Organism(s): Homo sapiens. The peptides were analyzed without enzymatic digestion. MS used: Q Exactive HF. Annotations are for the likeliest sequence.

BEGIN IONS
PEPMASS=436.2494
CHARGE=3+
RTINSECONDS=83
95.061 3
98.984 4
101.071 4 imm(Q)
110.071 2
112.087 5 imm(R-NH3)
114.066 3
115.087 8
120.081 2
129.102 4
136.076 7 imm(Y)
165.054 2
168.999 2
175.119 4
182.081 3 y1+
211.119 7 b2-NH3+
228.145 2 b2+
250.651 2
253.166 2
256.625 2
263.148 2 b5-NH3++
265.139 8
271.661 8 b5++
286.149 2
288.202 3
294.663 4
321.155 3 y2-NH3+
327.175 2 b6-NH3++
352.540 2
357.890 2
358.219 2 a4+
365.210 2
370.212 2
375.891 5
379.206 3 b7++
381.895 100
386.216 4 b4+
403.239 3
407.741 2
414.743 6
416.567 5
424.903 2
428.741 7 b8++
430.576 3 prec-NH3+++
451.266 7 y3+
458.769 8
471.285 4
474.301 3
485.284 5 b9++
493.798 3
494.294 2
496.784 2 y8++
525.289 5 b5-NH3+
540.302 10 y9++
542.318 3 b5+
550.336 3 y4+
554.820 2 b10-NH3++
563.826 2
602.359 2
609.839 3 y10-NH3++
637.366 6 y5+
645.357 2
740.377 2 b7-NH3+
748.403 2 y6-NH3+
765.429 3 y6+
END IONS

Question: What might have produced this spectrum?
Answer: ARSARQSVLRY
Confidence in the match: very high, 99%

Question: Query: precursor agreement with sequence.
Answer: Calculated m/z 436.2495 implies an error of -0.1 ppm.